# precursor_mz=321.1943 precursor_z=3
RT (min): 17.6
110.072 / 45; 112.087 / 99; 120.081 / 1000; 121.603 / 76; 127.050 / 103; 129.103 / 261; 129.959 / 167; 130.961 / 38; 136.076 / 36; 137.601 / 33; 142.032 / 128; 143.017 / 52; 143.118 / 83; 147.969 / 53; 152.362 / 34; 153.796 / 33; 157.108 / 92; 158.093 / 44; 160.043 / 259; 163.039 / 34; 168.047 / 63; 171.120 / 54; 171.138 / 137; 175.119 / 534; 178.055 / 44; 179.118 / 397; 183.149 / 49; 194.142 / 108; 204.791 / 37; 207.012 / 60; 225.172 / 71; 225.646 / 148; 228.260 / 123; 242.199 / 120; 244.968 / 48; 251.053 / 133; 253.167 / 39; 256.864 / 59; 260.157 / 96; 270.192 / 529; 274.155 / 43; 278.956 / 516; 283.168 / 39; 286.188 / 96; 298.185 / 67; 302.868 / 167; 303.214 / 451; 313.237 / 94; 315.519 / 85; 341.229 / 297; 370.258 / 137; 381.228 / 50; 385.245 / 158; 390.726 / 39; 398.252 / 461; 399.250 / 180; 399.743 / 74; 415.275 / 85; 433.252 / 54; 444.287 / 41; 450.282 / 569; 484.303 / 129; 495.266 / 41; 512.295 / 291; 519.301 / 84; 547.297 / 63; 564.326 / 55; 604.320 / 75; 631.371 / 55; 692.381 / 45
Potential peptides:
1. RLAGNFKR, probability 0.99
Formula: C42H72N16O10
Precursor mass error: -0.7 ppm
Matched intensity: 57%
Bonds covered: 6 of 7
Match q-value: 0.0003
Observed mass: 960.561 Da
Order taken from the database: R1-L2
Peak identities: 120.081 is immonium F, 450.282 is y3, 175.119 is y1, 270.192 is b2, 398.252 is b4, 303.214 is y2, 341.229 is b3, 512.295 is b5, 225.646 is y3(2+), 370.258 is a4, 484.303 is a5, 242.199 is a2, 112.087 is immonium R-NH3, 286.188 is y2-NH3, 313.237 is a3, 157.108 is y1-H2O, 315.519 is prec-NH3(3+), 604.320 is y5-NH3, 547.297 is y4-NH3, 564.326 is y4, 171.120 is b3(2+), 433.252 is y3-NH3, 381.228 is b4-NH3, 692.381 is y6, 158.093 is y1-NH3, 274.155 is y4-NH3(2+), 495.266 is b5-NH3, 253.167 is b2-NH3

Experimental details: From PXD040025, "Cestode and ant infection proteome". Derived from Temnothorax nylanderi. Enzymatic digestion was performed using trypsin. Acquired on Q Exactive HF with HCD.